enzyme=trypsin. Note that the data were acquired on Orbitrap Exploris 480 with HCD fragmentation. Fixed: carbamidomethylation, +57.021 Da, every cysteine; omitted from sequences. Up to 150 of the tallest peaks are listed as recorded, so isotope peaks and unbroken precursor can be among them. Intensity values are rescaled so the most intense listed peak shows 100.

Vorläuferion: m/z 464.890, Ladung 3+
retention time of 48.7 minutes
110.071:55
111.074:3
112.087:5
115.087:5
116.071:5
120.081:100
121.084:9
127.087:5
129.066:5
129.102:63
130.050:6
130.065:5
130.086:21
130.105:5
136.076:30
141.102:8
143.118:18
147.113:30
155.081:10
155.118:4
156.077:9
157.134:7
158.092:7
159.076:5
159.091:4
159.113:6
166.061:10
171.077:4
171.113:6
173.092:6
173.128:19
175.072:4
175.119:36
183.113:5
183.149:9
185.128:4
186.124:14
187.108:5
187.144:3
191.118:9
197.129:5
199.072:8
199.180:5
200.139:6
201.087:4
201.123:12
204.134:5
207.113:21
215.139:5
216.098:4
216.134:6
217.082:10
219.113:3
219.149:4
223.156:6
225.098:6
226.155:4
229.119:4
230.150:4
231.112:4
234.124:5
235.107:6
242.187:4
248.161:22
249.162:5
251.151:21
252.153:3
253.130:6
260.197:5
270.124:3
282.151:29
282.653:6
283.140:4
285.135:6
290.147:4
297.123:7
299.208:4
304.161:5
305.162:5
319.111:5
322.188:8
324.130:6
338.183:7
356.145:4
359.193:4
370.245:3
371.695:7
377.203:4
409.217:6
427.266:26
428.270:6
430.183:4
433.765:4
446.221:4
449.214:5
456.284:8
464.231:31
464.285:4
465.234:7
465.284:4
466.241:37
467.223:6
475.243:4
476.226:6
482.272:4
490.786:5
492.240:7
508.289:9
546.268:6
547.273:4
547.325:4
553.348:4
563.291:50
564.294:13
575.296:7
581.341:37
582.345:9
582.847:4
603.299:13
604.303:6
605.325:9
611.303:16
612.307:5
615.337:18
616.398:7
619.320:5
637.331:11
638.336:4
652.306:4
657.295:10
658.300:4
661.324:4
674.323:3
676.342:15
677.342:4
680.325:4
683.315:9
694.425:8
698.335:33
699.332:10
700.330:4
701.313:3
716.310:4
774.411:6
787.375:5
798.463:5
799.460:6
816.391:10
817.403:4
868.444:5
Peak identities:
175.119  y1
322.188  y2
409.217  y3
563.291  y5
282.151  y5++
251.151  b2
338.183  b3
467.223  b4
158.092  y1-NH3
546.268  y5-NH3
674.323  y6-H2O
449.214  b4-H2O
683.315  b6-H2O
223.156  a2
110.071  imm H
112.087  imm R-NH3
120.081  imm F
111.074  imm H 13C
121.084  imm F 13C
252.153  b2 13C
282.653  y5++ 13C
547.273  y5-NH3 13C
564.294  y5 13C
Proposed sequence: IHSEFSEPGSFR - 0.99
Chemical formula: C62H89N17O20
Explained intensity: 27%
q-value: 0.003
Residues whose order the peaks leave open: I1-H2, F5-E7, P8-G9